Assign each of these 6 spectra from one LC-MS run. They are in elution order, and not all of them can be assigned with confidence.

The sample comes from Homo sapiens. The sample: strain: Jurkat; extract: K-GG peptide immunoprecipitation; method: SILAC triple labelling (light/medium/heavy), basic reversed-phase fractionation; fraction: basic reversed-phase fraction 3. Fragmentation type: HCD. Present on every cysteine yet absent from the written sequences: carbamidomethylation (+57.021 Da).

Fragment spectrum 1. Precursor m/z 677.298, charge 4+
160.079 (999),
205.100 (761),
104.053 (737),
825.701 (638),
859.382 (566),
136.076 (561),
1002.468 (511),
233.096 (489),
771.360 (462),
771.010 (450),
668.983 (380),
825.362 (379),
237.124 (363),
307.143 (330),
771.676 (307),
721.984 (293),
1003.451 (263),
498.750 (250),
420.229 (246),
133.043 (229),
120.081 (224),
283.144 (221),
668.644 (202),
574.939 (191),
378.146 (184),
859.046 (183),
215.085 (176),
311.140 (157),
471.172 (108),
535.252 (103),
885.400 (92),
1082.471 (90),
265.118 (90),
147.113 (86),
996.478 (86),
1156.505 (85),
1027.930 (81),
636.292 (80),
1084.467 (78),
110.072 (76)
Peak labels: 420.229 [y3+]; 885.400 [y14++]; 636.292 [y15+++]; 1002.468 [y16++]; 668.644 [y16+++]; 1082.471 [y17++]; 721.984 [y17+++]; 771.010 [y18+++]; 825.362 [y19+++]; 233.096 [b2+]; 859.046 [b20+++]; 215.085 [b2-H2O+]; 378.146 [b3-H2O+]; 205.100 [a2+]; 104.053 [Imm-M]; 110.072 [Imm-H]; 120.081 [Imm-F]; 136.076 [Imm-Y]; 668.983 [y16+++ isotope]; 825.701 [y19+++ isotope]
Best match: MTYFCPHCQKEN[Deamidated]PQHVDICKL [unlikely, 35%]; or MTYFCPHCQKENPQ[Deamidated]HVDICKL [unlikely, 25%]; or MTYFCPHCQ[Deamidated]KENPQHVDICKL [unlikely, 25%]

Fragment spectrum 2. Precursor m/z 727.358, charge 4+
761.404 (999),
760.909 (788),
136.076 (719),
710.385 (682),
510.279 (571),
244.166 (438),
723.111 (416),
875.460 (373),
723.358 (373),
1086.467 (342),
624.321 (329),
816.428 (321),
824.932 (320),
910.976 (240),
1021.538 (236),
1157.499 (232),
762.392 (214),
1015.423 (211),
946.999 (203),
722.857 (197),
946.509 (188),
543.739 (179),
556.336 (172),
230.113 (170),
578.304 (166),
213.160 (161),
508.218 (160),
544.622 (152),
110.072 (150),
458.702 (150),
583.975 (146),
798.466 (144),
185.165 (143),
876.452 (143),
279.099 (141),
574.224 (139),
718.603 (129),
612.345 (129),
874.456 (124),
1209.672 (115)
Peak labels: 624.321 [y5+]; 710.385 [y12++]; 760.909 [y13++]; 824.932 [y14++]; 875.460 [y15++]; 583.975 [y15+++]; 910.976 [y16++]; 946.509 [y17++]; 279.099 [b2+]; 574.224 [b5+]; 1015.423 [b9+]; 508.218 [b9++]; 1086.467 [b10+]; 543.739 [b10++]; 1157.499 [b11+]; 816.428 [y14-NH3++]; 722.857 [prec-H2O++++]; 723.111 [prec-NH3++++]; 230.113 [internal-TQ]; 110.072 [Imm-H]; 136.076 [Imm-Y]; 723.358 [prec-NH3++++ isotope]; 761.404 [y13++ isotope]
Best match: YDGTHPCLAAATQTGKVFIHNPHTRN [probable, 90%]
Calculated monoisotopic mass: 2905.4042 Da

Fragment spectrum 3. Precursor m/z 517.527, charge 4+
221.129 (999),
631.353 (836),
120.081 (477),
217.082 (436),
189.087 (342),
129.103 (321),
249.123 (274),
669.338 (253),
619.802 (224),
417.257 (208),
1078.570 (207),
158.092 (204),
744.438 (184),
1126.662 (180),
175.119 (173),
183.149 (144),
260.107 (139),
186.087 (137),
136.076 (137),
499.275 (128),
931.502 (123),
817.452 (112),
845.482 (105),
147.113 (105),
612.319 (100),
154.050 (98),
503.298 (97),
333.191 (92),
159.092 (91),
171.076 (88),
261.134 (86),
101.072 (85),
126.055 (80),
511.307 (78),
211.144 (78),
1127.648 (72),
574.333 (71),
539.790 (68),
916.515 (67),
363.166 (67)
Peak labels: 417.257 [y3+]; 631.353 [y5+]; 744.438 [y6+]; 845.482 [y7+]; 916.515 [y8+]; 1126.662 [y10+]; 817.452 [y14++]; 249.123 [b2+]; 363.166 [b3+]; 221.129 [a2+]; 158.092 [internal-NA-CO]; 183.149 [internal-PI-CO]; 186.087 [internal-NA]; 189.087 [internal-TD-CO]; 211.144 [internal-PI]; 217.082 [internal-TD]; 120.081 [Imm-F]; 136.076 [Imm-Y]
Best match: TFNATDYKPIATIDVKRN [confident, 99%]
Calculated monoisotopic mass: 2066.0797 Da

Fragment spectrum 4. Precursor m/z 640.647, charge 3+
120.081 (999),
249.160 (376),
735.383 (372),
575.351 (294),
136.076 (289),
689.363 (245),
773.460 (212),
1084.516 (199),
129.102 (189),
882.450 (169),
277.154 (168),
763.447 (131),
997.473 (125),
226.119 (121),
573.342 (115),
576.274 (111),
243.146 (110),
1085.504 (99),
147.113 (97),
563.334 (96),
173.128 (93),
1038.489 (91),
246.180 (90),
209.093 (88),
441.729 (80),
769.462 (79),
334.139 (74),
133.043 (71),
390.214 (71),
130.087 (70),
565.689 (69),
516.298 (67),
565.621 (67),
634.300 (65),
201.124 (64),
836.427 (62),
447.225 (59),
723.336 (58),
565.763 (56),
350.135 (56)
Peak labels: 575.351 [y5+]; 735.383 [y6+]; 882.450 [y7+]; 441.729 [y7++]; 997.473 [y8+]; 1084.516 [y9+]; 243.146 [b2+]; 390.214 [b3+]; 576.274 [b5+]; 689.363 [b6+]; 836.427 [b7+]; 1038.489 [b9+]; 226.119 [b2-NH3+]; 334.139 [internal-FGE]; 350.135 [internal-FSD]; 447.225 [internal-FGEL]; 120.081 [Imm-F]; 133.043 [Imm-C(cam)]
Best match: NKFGELFSDFCSKVKN [confident, 99%]
Calculated monoisotopic mass: 1918.9247 Da

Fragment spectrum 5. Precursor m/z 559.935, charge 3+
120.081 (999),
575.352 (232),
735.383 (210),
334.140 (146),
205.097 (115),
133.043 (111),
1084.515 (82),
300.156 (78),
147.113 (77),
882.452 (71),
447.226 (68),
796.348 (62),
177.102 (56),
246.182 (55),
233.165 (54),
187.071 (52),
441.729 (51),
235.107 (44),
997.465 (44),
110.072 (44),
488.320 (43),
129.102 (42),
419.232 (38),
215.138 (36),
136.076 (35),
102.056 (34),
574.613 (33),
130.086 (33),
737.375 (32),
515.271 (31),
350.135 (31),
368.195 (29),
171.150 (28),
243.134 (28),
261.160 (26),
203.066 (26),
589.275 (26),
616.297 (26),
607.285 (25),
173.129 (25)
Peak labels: 488.320 [y4+]; 575.352 [y5+]; 735.383 [y6+]; 368.195 [y6++]; 882.452 [y7+]; 441.729 [y7++]; 1084.515 [y9+]; 616.297 [y10++]; 205.097 [b2+]; 334.140 [b3+]; 447.226 [b4+]; 796.348 [b7+]; 607.285 [y10-H2O++]; 177.102 [a2+]; 419.232 [a4+]; 187.071 [internal-GE]; 203.066 [internal-SD]; 215.138 [internal-EL-CO]; 233.165 [internal-LF-CO]; 235.107 [internal-FS]; 243.134 [internal-EL]; 261.160 [internal-LF]; 300.156 [internal-GEL]; 350.135 [internal-FSD]; 102.056 [Imm-E]; 120.081 [Imm-F]; 133.043 [Imm-C(cam)]
Best match: FGELFSDFCSKVKN [confident, 99%]
Calculated monoisotopic mass: 1676.7868 Da

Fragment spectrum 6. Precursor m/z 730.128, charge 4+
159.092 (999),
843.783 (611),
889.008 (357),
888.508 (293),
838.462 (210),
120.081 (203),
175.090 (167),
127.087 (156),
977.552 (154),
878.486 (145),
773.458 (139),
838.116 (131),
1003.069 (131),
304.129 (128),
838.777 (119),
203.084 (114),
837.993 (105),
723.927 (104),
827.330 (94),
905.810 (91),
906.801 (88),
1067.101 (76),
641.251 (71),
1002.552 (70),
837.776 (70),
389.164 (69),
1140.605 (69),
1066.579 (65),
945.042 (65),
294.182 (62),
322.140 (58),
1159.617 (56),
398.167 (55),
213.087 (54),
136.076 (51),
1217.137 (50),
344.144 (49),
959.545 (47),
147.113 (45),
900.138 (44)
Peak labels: 723.927 [y13++]; 773.458 [y14++]; 837.993 [y15++]; 888.508 [y16++]; 945.042 [y17++]; 1002.552 [y18++]; 1066.579 [y19++]; 843.783 [y23+++]; 905.810 [y24+++]; 203.084 [b2+]; 389.164 [b3+]; 175.090 [a2+]; 213.087 [internal-PD]; 398.167 [internal-PDGQ]; 641.251 [internal-PDGQQD]; 120.081 [Imm-F]; 159.092 [Imm-W]; 889.008 [y16++ isotope]
Best match: AMWPDGQQDITEVTKRPLTAGTLFKN [probable, 90%]
Calculated monoisotopic mass: 2916.4804 Da